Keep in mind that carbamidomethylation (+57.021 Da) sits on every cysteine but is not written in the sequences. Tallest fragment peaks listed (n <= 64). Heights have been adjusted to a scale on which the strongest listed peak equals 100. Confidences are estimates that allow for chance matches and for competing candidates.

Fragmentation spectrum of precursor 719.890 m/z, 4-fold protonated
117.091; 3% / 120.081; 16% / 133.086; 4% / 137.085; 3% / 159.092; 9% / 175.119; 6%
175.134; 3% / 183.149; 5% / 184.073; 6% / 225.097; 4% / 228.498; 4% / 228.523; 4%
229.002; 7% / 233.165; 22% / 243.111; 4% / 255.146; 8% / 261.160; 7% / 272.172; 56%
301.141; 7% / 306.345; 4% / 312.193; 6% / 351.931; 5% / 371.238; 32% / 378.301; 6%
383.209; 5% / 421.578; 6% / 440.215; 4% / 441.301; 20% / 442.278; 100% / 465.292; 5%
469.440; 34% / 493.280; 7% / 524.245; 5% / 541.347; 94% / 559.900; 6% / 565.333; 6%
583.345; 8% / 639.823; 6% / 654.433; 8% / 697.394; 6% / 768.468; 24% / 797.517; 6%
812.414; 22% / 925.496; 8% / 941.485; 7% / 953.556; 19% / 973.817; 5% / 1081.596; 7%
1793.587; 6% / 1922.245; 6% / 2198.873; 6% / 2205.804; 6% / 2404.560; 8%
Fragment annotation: 175.119 y1, 272.172 y2, 371.238 y3, 442.278 y4, 541.347 y5, 654.433 y6, 768.468 y7, 953.556 y9, 1081.596 y10, 312.193 b3, 583.345 b6, 697.394 b7, 812.414 b8, 925.496 b9, 255.146 y2-NH3, 565.333 b6-H2O, 183.149 a2, 243.111 internal NQ, 159.092 immonium W
First choice: PITGTINDLNQQVWTLQGQNLVAVPR with an M+1 precursor
Confidence in the match: 60%
Other candidates: PITGTINDLN(+0.98)QQVWTLQGQNLVAVPR (10%); PITGTINDLNQQ(+0.98)VWTLQGQNLVAVPR (10%); PITGTINDLNQ(+0.98)QVWTLQGQNLVAVPR (10%)
Protein's organism: Homo sapiens

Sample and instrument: Sample source (organism): Homo sapiens. Digestion: trypsin. Fragmented using HCD.